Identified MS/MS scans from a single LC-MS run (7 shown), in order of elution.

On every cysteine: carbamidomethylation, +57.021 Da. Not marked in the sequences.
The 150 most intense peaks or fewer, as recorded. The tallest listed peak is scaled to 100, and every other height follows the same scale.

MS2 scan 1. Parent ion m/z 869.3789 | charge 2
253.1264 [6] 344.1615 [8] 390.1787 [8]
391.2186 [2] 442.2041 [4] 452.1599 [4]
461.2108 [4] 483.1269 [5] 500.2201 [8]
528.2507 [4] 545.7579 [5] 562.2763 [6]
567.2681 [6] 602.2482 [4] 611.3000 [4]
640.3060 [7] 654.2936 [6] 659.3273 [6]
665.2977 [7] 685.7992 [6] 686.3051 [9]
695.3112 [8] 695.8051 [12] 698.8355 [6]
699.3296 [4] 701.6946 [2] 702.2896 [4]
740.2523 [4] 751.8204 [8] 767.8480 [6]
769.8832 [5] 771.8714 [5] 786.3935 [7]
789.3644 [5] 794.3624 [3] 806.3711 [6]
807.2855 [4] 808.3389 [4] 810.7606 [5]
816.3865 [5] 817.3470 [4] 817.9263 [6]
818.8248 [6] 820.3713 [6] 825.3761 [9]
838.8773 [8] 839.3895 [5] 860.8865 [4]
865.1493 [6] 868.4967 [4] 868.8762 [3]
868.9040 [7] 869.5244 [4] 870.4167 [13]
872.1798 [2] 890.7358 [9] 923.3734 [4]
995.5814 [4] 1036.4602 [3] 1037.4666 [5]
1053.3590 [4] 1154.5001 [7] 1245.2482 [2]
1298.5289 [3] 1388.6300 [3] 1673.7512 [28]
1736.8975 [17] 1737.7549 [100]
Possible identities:
1) MFAPHSDHITFM[Oxidation]CK: probable, 90%
Elemental formula: C76H112N20O21S3
Matched intensity: 9%
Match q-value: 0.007
Precursor neutral mass: 1736.743 Da
Fragment matches:
390.18	y3-CH4SO
685.80	y11-H2O++
686.31	y11-NH3++
702.29	y5
923.37	b8
1036.46	b9
1154.50	y9
1388.63	y11

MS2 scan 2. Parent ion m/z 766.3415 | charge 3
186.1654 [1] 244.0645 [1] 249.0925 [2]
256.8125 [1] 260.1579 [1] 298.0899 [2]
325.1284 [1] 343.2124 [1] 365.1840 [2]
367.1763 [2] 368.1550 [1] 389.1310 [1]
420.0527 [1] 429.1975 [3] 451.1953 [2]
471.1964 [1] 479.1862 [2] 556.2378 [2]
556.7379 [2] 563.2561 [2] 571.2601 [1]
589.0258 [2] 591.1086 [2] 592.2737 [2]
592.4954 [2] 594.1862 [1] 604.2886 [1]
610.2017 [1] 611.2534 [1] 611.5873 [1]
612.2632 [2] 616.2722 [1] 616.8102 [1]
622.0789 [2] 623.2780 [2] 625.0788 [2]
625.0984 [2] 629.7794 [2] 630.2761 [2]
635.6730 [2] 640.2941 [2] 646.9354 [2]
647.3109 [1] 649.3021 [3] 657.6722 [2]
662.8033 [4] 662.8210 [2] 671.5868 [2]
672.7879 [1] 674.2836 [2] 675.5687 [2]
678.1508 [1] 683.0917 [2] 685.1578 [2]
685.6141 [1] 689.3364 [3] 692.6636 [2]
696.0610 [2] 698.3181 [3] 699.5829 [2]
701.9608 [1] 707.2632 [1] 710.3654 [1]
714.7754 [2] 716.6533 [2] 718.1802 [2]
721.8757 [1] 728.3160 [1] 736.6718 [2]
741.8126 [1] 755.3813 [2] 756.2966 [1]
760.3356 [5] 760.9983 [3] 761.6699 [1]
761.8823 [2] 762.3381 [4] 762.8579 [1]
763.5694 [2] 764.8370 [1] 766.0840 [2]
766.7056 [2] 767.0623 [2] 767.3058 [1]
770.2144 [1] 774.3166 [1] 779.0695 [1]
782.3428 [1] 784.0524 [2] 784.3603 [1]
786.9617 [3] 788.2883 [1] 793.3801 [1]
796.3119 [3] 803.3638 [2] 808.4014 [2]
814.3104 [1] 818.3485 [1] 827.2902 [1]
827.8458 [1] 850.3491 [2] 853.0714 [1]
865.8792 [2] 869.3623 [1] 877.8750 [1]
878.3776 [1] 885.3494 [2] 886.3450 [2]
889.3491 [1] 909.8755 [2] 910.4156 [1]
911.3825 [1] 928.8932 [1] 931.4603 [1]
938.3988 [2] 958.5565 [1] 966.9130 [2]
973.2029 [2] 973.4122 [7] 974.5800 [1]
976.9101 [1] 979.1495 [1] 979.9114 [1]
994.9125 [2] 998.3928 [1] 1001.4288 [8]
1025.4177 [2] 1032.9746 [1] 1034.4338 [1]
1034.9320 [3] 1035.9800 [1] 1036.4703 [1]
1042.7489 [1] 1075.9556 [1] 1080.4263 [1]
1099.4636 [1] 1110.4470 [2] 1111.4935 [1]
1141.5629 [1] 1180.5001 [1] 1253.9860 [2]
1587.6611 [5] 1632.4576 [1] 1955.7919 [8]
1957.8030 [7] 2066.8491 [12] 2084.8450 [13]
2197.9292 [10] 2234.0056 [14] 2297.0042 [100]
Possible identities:
1) VLEHTEM[Oxidation]PSFHAQYMDSMK: confident, 99%
Elemental formula: C99H149N25O32S3
Matched intensity: 47%
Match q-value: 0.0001
Precursor neutral mass: 2296.003 Da
Fragment matches:
365.18	y3
368.16	int. EHT
611.25	y5
662.80	b11++
672.79	y11++
698.32	b12++
756.30	y6-H2O
760.34	p-H2O+++
762.34	b13++
774.32	y6
850.35	y14-H2O++
877.88	y15-CH4SO++
878.38	y15-CH4SO++ M+1
885.35	y7-NH3
886.35	y7-NH3 M+1
909.88	y15++
966.91	b16++
973.41	y8
1001.43	b17-H2O++
1075.96	b18++
1099.46	y18++
1955.79	y16
2066.85	y17-H2O
2084.85	y17
2197.93	y18
2297.00	p

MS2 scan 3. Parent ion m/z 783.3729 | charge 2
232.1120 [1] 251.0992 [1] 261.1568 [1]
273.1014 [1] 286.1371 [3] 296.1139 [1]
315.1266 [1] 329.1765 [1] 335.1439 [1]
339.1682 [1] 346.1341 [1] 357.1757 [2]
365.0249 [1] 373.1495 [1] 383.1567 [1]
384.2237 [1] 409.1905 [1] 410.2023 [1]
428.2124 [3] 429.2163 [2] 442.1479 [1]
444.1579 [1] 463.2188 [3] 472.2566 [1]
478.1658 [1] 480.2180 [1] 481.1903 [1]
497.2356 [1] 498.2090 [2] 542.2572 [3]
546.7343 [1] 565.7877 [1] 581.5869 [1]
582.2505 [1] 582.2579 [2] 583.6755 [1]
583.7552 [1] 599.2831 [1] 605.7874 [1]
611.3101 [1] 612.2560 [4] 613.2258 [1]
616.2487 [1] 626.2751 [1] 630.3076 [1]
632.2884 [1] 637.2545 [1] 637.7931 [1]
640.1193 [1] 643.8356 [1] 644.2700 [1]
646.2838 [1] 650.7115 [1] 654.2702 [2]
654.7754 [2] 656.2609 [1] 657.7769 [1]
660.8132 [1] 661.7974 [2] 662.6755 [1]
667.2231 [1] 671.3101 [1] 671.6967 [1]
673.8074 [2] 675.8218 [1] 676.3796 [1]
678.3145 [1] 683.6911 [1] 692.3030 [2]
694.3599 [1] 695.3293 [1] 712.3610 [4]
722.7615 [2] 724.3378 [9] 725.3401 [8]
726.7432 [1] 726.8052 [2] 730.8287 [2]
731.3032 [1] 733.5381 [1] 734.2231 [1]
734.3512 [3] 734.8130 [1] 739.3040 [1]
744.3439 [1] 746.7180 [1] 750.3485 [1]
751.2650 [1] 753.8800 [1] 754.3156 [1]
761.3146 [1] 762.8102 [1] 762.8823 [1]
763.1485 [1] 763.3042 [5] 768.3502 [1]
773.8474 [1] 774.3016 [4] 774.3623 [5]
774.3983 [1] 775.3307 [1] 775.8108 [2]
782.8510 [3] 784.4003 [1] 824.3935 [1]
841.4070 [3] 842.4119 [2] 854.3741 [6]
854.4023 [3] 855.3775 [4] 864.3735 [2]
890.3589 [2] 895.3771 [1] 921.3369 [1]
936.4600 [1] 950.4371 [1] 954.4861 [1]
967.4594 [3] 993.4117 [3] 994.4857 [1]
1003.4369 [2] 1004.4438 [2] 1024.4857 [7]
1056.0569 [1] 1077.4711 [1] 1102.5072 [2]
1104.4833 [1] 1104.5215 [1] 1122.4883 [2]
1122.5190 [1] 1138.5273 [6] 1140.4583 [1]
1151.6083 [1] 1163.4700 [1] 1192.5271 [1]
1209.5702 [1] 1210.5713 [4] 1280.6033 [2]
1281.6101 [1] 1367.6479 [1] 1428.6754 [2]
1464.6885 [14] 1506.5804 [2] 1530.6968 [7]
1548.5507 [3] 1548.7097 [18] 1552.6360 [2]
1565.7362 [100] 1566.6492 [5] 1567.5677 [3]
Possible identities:
1) TPSAANGLELNYCR: confident, 99%
Elemental formula: C65H104N20O23S
Matched intensity: 52%
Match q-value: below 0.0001
Precursor neutral mass: 1564.731 Da
Fragment matches:
286.14	b3
335.14	y2
339.17	b4-H2O
357.18	b4
410.20	b5-H2O
428.21	b5
429.22	b5 M+1
481.19	y3-NH3
498.21	y3
542.26	b6
582.26	b7-NH3
599.28	b7
612.26	y4
632.29	y11-NH3++
694.36	b8-H2O
695.33	b8-NH3
712.36	b8
724.34	y13-NH3++
774.36	p-H2O++
841.41	b9
842.41	b9 M+1
854.37	y6
855.38	y6 M+1
950.44	y7-NH3
954.49	b10
967.46	y7
1024.49	y8
1138.53	y9
1192.53	y10-NH3
1209.57	y10
1280.60	y11
1281.61	y11 M+1
1367.65	y12
1464.69	y13
1565.74	p

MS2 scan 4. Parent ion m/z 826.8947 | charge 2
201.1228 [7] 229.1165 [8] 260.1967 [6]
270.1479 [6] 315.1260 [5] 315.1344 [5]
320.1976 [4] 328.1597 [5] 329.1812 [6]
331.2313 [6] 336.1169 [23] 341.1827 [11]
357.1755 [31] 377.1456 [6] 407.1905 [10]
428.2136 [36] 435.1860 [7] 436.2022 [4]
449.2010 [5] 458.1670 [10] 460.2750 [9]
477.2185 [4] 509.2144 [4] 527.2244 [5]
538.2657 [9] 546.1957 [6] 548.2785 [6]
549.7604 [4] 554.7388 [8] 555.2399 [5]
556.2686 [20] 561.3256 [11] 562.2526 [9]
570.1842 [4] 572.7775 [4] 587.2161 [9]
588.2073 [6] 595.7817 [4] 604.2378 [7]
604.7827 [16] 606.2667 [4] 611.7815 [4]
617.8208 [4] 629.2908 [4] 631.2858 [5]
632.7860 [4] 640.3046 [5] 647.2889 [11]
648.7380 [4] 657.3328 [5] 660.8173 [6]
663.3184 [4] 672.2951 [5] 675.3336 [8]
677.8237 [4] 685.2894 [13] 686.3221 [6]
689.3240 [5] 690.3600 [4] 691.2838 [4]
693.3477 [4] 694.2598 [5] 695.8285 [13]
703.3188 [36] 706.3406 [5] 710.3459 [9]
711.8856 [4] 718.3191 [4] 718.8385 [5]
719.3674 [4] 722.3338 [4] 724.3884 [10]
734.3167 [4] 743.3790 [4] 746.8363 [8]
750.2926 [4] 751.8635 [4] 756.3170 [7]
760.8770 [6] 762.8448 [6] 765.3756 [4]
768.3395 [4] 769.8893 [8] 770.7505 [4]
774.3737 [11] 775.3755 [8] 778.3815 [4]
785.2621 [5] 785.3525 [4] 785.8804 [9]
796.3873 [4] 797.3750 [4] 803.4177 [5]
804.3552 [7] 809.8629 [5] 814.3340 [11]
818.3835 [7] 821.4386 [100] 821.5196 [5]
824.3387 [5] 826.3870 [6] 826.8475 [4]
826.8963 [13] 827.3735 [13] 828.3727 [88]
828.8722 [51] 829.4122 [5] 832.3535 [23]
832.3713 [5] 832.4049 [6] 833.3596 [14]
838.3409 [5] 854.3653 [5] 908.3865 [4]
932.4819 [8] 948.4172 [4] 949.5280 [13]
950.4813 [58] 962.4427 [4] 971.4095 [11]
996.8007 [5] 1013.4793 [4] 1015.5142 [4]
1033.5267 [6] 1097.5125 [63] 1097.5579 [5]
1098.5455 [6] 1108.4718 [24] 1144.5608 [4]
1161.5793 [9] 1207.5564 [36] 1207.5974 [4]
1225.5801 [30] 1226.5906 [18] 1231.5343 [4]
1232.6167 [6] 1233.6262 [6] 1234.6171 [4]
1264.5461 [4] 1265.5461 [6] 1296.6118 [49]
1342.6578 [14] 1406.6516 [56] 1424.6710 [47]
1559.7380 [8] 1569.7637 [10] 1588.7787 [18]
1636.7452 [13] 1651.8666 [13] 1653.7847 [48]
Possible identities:
1) DLQAQM[Oxidation]EPYTAEIK: confident, 99%
Elemental formula: C71H113N17O26S
Matched intensity: 47%
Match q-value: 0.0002
Precursor neutral mass: 1651.775 Da
Fragment matches:
201.12	a2
229.12	b2
260.20	y2
328.16	int. QAQ
329.18	a3
357.18	b3
428.21	b4
460.28	y4
538.27	b5-H2O
556.27	b5
561.33	y5
562.25	int. PYTAE
604.78	y10-NH3++
640.30	y11-NH3++
675.33	int. PYTAEI
685.29	b6-H2O
724.39	y6
760.88	y13-NH3++
803.42	y7-H2O
804.36	a7
814.33	b7-H2O
818.38	p-NH3++
821.44	y7
826.90	p++
832.35	b7
833.36	b7 M+1
932.48	y8-H2O
950.48	y8
1097.51	y9
1161.58	y10-CH4SO
1207.56	y10-H2O
1225.58	y10
1226.59	y10 M+1
1232.62	y11-CH4SO
1233.63	y11-CH4SO M+1
1264.55	b11
1296.61	y11
1406.65	y12-H2O
1424.67	y12

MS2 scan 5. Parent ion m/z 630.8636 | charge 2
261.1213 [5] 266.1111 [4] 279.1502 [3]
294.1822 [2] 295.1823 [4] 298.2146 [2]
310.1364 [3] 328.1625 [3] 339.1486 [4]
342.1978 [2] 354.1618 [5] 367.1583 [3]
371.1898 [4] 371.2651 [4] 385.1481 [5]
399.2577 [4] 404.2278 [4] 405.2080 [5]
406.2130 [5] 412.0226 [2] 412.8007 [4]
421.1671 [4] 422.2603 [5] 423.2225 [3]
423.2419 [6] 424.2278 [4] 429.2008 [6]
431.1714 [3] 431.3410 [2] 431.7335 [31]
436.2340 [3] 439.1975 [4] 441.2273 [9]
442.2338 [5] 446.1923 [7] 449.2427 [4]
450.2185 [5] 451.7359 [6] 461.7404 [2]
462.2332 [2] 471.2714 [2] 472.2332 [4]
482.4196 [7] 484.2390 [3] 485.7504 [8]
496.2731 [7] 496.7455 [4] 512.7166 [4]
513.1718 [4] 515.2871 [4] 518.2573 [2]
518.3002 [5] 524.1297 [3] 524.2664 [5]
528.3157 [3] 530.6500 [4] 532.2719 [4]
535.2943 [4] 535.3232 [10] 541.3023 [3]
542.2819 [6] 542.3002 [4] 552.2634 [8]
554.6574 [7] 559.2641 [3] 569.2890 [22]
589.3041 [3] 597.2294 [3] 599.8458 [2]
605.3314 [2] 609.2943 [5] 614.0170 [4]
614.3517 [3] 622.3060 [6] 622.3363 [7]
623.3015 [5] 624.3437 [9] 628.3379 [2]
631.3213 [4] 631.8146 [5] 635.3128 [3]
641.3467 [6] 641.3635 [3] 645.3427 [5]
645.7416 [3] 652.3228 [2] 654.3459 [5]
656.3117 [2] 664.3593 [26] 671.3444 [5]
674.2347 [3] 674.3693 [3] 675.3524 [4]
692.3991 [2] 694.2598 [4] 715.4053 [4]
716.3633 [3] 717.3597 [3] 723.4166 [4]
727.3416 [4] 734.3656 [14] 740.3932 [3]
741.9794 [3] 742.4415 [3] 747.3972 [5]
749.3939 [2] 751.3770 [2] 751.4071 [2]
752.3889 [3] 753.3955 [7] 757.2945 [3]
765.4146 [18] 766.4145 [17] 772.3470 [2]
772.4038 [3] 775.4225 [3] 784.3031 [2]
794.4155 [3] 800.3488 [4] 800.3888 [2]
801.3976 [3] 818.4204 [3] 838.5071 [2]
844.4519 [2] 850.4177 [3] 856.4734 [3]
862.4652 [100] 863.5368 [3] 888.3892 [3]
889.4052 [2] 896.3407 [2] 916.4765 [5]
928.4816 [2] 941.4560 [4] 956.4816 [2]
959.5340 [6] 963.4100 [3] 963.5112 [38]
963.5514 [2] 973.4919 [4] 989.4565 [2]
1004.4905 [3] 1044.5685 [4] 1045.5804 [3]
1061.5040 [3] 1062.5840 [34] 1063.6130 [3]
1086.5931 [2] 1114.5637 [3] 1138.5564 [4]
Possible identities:
1) VVVTPTELQFK: confident, 99%
Elemental formula: C59H97N13O17
Matched intensity: 42%
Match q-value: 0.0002
Precursor neutral mass: 1259.713 Da
Fragment matches:
294.18	y2
298.21	b3
371.19	int. ELQ
371.27	a4
399.26	b4
404.23	y3-H2O
405.21	y3-NH3
423.22	y7-NH3++
431.73	y7++
518.26	int. ELQF
518.30	y4-NH3
535.32	y4
569.29	int. PTELQ
622.34	p-NH3++
664.36	y5
716.36	int. PTELQF
747.40	y6-H2O
765.41	y6
766.41	y6 M+1
844.45	y7-H2O
862.47	y7
963.51	y8
1044.57	y9-H2O
1045.58	y9-H2O M+1
1062.58	y9

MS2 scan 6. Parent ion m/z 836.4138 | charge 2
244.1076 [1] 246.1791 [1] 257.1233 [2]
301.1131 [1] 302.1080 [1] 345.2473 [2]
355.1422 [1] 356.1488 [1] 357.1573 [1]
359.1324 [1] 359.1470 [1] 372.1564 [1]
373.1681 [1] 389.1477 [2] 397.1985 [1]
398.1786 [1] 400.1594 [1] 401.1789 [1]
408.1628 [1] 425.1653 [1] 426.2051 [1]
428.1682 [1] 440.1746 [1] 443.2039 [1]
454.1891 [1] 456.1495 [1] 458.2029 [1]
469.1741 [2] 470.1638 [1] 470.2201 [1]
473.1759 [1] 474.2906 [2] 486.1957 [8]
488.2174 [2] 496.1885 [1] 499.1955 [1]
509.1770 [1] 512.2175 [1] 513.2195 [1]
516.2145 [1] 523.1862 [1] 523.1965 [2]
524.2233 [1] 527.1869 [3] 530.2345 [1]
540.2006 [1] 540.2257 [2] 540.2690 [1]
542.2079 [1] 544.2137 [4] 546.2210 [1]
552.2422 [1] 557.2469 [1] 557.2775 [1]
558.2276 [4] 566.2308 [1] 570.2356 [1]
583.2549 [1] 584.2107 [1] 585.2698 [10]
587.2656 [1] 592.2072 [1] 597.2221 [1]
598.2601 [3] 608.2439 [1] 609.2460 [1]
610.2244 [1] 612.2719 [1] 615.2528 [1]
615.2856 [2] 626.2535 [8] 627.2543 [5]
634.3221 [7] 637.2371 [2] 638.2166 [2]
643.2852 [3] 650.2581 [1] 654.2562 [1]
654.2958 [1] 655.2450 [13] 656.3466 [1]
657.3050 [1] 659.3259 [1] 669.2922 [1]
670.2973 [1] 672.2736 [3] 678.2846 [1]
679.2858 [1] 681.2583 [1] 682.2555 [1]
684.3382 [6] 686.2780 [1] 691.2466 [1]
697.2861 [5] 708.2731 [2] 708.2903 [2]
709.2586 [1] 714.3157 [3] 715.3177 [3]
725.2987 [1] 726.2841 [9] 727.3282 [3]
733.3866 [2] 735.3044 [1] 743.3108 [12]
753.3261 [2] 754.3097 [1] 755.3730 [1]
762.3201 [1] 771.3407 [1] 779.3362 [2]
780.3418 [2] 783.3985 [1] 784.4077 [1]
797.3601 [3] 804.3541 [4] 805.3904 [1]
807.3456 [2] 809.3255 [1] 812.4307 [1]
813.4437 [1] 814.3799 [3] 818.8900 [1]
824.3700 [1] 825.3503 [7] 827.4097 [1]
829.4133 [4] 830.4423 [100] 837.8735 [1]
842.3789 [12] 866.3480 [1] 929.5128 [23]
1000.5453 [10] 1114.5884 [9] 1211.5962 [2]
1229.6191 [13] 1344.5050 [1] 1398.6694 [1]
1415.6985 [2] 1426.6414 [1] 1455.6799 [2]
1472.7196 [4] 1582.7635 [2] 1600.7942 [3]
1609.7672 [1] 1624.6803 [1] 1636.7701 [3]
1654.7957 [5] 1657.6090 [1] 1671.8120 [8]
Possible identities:
1) AQGWDNAVPVCEVVK: confident, 99%
Elemental formula: C73H114N20O23S
Matched intensity: 66%
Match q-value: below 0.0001
Precursor neutral mass: 1670.813 Da
Fragment matches:
244.11	int. GW
246.18	y2
257.12	b3
301.11	int. DNA
345.25	y3
357.16	int. PVC
359.13	int. GWD
389.15	int. VCE
443.20	b4
473.18	int. GWDN
474.29	y4
488.22	int. VCEV
530.23	a5
540.23	b5-H2O
558.23	b5
585.27	int. PVCEV
634.32	y5
654.26	b6-H2O
655.25	b6-NH3
672.27	b6
684.34	int. PVCEVV
715.32	a7
725.30	b7-H2O
726.28	b7-NH3
733.39	y6
743.31	b7
812.43	y7-H2O
814.38	a8
824.37	b8-H2O
825.35	b8-NH3
827.41	p-H2O++
830.44	y7
842.38	b8
929.51	y8
1000.55	y9
1114.59	y10
1211.60	y11-H2O
1229.62	y11
1398.67	y12-NH3
1415.70	y12
1426.64	b13
1455.68	y13-NH3
1472.72	y13
1582.76	y14-H2O
1671.81	p

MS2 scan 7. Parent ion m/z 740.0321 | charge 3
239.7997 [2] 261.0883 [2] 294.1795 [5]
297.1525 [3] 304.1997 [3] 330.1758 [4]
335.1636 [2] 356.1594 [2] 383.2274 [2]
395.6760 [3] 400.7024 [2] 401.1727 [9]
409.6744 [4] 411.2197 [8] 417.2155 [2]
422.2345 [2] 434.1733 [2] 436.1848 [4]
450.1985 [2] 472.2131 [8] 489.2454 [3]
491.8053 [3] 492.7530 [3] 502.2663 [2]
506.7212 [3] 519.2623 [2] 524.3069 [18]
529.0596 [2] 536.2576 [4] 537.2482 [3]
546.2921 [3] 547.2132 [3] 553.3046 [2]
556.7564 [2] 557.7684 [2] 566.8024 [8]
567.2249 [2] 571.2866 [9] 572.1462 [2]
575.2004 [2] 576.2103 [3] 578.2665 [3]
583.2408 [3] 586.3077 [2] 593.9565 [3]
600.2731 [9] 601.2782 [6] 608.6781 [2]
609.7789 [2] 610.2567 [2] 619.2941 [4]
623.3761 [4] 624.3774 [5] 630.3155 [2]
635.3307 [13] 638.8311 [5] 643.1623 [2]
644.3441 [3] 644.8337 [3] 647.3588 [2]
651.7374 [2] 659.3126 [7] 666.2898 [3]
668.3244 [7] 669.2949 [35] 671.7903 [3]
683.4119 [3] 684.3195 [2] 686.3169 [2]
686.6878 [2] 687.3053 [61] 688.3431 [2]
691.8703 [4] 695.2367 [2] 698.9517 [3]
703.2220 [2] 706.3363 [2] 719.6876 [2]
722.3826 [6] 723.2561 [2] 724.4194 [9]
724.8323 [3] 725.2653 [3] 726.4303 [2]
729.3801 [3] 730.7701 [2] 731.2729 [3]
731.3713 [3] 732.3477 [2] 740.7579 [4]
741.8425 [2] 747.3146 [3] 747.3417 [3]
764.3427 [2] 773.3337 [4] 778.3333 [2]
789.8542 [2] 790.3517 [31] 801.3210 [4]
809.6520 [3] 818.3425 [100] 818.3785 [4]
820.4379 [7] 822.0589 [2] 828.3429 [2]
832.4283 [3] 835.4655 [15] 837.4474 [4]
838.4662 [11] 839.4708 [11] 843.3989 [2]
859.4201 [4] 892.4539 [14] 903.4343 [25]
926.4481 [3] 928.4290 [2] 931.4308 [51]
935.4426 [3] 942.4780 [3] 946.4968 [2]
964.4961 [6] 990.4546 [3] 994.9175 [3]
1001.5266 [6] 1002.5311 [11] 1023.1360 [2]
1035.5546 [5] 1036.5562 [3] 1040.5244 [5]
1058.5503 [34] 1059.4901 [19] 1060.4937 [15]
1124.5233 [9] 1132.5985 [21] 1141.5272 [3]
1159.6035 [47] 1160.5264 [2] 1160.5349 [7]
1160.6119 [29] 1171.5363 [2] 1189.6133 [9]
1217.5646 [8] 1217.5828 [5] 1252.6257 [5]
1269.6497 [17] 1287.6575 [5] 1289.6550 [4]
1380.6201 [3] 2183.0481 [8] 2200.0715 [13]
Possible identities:
1) RDEAQSMIQTGYNTVLTYK: confident, 99%
Elemental formula: C95H152N26O33S
Matched intensity: 61%
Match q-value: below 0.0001
Precursor neutral mass: 2217.074 Da
Fragment matches:
401.17	b3
409.67	b7++
411.22	y3
436.18	int. TGYN
450.20	int. QTGY
472.21	b4
492.75	y8-NH3++
524.31	y4
583.24	b5-NH3
600.27	b5
601.28	b5 M+1
623.38	y5
635.33	y11-H2O++
659.31	a6
669.29	b6-H2O
687.31	b6
691.87	y12-H2O++
724.42	y6
789.85	b14-NH3++
790.35	a7
801.32	b7-NH3
818.34	b7
838.47	y7
839.47	y7 M+1
903.43	a8
931.43	b8
1001.53	y8
1058.55	y9
1059.49	b9
1060.49	b9 M+1
1159.60	y10
1160.53	b10
1160.61	y10 M+1
1217.56	b11
1269.65	y11-H2O
1287.66	y11
1380.62	b12
Looks chimeric with: GFSGPAELSNNIFK, 2+, precursor 740.87. Ions: y2 294.18, y6 722.38, y7 835.47, y10 1132.60, y11 1189.61

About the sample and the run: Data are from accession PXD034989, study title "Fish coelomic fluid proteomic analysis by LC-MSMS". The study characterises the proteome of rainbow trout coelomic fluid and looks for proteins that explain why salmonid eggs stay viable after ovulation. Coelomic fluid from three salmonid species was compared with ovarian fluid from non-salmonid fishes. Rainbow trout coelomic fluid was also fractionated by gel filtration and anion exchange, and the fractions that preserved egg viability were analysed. The protease here was trypsin. Analysis was carried out on timsTOF Pro.